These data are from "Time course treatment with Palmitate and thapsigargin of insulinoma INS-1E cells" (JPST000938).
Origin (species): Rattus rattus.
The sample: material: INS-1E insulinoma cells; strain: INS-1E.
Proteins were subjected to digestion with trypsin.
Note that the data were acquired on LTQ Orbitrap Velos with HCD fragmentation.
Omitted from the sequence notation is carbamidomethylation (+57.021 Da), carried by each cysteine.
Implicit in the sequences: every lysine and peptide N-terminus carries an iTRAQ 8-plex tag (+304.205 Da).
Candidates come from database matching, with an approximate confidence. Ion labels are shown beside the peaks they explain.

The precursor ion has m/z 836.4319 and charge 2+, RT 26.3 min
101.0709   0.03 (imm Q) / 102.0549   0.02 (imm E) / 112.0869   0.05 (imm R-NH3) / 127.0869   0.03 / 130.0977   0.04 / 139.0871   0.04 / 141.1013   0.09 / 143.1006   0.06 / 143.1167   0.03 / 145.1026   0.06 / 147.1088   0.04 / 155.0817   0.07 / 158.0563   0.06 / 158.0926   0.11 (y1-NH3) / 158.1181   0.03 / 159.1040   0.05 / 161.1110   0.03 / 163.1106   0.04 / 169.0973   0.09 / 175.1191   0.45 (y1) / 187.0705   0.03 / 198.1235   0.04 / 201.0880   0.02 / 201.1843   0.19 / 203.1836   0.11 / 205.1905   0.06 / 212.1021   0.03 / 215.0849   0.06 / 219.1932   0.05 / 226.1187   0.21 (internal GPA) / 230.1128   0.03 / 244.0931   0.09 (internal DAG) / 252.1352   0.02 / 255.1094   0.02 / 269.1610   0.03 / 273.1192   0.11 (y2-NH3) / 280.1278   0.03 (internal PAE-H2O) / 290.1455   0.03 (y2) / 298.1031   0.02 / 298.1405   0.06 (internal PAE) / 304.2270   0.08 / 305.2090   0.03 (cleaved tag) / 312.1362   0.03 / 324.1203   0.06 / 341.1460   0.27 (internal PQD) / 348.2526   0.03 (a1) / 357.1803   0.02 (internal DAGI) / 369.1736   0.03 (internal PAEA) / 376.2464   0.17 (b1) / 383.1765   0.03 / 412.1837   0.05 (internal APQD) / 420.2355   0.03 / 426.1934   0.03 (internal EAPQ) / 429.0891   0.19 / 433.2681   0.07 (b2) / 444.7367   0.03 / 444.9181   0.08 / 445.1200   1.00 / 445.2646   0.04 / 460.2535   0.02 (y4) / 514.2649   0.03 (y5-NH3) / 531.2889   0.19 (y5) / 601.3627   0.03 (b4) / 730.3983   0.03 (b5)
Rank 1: AGPAEAPQDAGIDR (secure)
Error: -2.3 ppm | Intensity explained: 42% | Backbone bonds with an ion: 8 of 13 | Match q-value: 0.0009 | Precursor neutral mass: 1670.849 Da | Order taken from the database: P3-A4, A6-D9, G11-I12